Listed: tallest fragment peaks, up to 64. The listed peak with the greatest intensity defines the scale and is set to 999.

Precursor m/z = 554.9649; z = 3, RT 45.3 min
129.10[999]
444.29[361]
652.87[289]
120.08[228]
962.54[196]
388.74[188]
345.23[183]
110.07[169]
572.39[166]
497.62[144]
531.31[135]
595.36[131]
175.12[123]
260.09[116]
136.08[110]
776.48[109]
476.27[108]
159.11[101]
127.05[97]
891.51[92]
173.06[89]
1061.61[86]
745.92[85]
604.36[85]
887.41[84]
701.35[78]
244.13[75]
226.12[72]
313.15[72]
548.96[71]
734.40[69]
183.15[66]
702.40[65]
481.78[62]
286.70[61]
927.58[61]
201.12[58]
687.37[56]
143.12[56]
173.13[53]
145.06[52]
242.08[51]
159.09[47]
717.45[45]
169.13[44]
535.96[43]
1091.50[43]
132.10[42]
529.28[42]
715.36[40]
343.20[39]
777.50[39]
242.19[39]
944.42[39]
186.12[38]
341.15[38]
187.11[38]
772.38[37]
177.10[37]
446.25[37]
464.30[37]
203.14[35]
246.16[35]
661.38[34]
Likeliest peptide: GDSVDKVADGFKVVAR (confident)
Modified residues: none
Molecular formula: C72H119N21O24
Error: -0.5 ppm
Matched intensity: 58%
Source protein: GMP synthase [glutamine-hydrolyzing] (GMPS, P49915)
Location: 154-169
Order not fixed by the main ion series: G10-F11
Peak labels:
175.12  y1+
246.16  y2+
345.23  y3+
444.29  y4+
572.39  y5+
286.70  y5++
776.48  y7+
388.74  y7++
891.51  y8+
446.25  y8++
962.54  y9+
481.78  y9++
1061.61  y10+
531.31  y10++
595.36  y11++
652.87  y12++
702.40  y13++
745.92  y14++
497.62  y14+++
535.96  y15+++
173.06  b2+
260.09  b3+
701.35  b7+
772.38  b8+
887.41  b9+
1091.50  b11+
242.08  b3-H2O+
341.15  b4-H2O+
145.06  a2+
548.96  p-H2O+++
159.11  SV-CO internal
187.11  SV internal
244.13  DK internal
343.20  VDK internal
120.08  imm. F
Apparently also in the isolation window: KLDIKLDSEDKDKEGKPLLKAVMR/5 at m/z 554.72, with b2+ 242.19, y4+ 476.27, y5+ 604.36, y6+ 717.45, y8+ 927.58

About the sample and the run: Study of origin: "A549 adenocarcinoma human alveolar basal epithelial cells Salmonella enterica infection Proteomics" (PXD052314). Species listed for the study: Escherichia coli and Homo sapiens. No protease was added before measurement. Tandem mass spectra were obtained on Orbitrap Exploris 480 by means of HCD fragmentation.